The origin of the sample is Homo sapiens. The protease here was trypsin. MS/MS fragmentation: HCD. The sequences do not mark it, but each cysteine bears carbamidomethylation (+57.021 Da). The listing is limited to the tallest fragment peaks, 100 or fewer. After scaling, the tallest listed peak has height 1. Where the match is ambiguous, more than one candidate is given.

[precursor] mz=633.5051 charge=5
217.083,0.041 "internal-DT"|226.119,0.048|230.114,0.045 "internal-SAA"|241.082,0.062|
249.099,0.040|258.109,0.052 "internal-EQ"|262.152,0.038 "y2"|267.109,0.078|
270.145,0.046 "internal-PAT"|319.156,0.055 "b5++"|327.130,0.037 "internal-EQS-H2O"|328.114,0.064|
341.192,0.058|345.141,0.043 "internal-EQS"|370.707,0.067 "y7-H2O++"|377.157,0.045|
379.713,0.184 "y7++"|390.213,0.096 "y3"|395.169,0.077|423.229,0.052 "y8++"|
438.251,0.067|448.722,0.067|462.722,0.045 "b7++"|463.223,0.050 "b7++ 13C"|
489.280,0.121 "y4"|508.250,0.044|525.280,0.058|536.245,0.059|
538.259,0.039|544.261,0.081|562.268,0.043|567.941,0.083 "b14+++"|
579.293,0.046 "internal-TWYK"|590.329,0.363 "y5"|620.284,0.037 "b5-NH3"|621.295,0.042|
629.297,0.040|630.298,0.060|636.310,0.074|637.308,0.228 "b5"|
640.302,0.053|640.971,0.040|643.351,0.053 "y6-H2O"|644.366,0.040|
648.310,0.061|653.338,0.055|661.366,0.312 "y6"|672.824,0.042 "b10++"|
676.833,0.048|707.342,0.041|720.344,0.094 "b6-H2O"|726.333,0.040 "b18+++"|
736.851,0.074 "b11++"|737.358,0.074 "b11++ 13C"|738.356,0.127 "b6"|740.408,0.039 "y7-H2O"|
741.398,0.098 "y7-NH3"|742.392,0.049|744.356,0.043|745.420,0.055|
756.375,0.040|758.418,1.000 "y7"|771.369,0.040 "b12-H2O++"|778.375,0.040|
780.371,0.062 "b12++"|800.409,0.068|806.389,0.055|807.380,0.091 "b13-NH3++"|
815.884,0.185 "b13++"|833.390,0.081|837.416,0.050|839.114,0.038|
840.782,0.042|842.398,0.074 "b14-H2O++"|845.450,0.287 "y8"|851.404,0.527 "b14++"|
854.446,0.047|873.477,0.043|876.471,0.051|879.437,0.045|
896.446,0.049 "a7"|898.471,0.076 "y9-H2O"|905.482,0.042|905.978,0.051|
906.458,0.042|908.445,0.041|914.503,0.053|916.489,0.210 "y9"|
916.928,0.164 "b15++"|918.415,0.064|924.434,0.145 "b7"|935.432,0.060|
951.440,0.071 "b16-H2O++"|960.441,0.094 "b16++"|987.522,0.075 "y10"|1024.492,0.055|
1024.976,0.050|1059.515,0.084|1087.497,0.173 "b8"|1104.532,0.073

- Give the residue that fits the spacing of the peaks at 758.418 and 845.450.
  Delta = 87.032; match: serine (S) (residue mass 87.032).

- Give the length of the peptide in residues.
  It contains 28 residues.

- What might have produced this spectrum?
  HRDLDTWYKEQSAAMSQEAASPATVQSR
Reliability: firm, 99%

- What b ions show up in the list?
  b5, b6, b7, b8, b10, b11, b12, b13, b14, b15, b16 and b18.

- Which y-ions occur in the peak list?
  y2, y3, y4, y5, y6, y7, y8, y9 and y10.

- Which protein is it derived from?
  Keratin, type I cytoskeletal 23 (KRT23, Q9C075), residues 256 to 283.

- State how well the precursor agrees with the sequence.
  Referenced to the computed m/z of 633.5031, the error is +3.2 ppm.